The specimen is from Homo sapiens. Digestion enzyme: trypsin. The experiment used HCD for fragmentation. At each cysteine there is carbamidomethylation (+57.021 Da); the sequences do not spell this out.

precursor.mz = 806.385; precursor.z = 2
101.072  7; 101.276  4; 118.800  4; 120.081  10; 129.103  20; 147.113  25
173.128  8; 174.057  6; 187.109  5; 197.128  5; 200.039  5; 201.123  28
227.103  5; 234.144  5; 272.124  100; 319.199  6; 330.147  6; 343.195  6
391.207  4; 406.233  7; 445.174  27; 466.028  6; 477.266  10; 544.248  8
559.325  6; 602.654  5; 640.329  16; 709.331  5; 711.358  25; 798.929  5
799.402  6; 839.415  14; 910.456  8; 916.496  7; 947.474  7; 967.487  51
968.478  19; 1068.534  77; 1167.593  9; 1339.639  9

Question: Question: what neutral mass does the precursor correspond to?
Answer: From (m/z − 1.00728) × 2 we get 1610.755 Da.

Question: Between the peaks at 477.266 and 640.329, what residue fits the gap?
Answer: gap=163.063; residue=tyrosine (Y); residue mass=163.063

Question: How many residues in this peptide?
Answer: 16 residues long.

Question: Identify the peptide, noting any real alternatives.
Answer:
  [+42.0106]-MVGDVTGAQAYASTAK - 99%

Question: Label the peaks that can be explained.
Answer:
ion	m/z
int VGD	272.124
y11	1068.534
y10	967.487
y2-NH3	201.123
b4	445.174
y7	711.358
y1	147.113
y1-H2O	129.103
y6	640.329
y8	839.415
y5	477.266
y12	1167.593
y14	1339.639
b5	544.248
y9	910.456
y4	406.233
Q immonium	101.072
b1	174.057
b3	330.147
y3	319.199

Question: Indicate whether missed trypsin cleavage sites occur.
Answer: There are none.

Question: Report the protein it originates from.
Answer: Interferon-induced transmembrane protein 2 (IFITM2, Q01629), residues 88 to 103 (not unique: other genes encoding it, 2).